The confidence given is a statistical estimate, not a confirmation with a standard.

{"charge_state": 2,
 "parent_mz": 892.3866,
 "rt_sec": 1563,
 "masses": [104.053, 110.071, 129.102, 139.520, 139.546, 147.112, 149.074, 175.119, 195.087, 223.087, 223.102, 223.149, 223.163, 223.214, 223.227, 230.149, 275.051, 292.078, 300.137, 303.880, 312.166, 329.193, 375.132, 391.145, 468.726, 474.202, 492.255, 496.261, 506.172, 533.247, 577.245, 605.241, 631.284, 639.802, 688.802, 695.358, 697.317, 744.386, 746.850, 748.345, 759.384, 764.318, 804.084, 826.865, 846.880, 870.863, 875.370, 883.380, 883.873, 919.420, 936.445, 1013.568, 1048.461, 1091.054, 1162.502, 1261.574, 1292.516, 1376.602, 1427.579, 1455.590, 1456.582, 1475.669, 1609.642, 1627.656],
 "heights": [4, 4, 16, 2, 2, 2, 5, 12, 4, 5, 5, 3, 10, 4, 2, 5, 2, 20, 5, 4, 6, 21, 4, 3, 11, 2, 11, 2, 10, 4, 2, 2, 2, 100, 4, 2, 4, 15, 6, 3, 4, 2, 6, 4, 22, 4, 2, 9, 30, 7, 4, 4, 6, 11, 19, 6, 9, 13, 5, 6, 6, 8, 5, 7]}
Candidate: MC[Carbamidomethyl]VDVNEC[Carbamidomethyl]QRYPGR - firm
Modified residues: carbamidomethylation on C2 and carbamidomethylation on C8
Calculated monoisotopic mass: 1782.7600 Da
Bond coverage: 10 of 13
Protein: Fibulin-1 (FBLN1, P23142)
Protein positions: 396-409
Residues whose order the peaks leave open: C8-R10, P12-G13
Labelled peaks: immonium M 104.053, y(1) 175.119, b(2) 292.078, y(3)-NH3 312.166, y(3) 329.193, C[Carbamidomethyl]VD internal 375.132, b(3) 391.145, y(7)^2+ 468.726, C[Carbamidomethyl]VDV internal 474.202, y(4) 492.255, b(4) 506.172, y(8)^2+ 533.247, a(5) 577.245, b(5) 605.241, y(10)-NH3^2+ 631.284, y(10)^2+ 639.802, y(11)-NH3^2+ 688.802, y(11)^2+ 697.317, y(12)^2+ 746.850, y(6)-NH3 759.384, y(13)^2+ 826.865, p-H2O^2+ 883.380, p-NH3^2+ 883.873, y(7)-NH3 919.420, y(7) 936.445, y(8)-NH3 1048.461, y(9)-NH3 1162.502, y(10)-NH3 1261.574, b(10) 1292.516, y(11)-NH3 1376.602, a(11) 1427.579, b(11) 1455.590, b(11) isotope 1456.582, y(12)-NH3 1475.669, b(13) 1609.642

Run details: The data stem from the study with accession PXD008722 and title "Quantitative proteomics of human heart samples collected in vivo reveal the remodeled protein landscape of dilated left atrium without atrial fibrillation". Biological source: Homo sapiens. Sample details: material: right atrium biopsy; clinical group: mitral valve regurgitation; fraction: 4. The peptides come from proteins digested with trypsin. These are HCD spectra acquired on Q Exactive.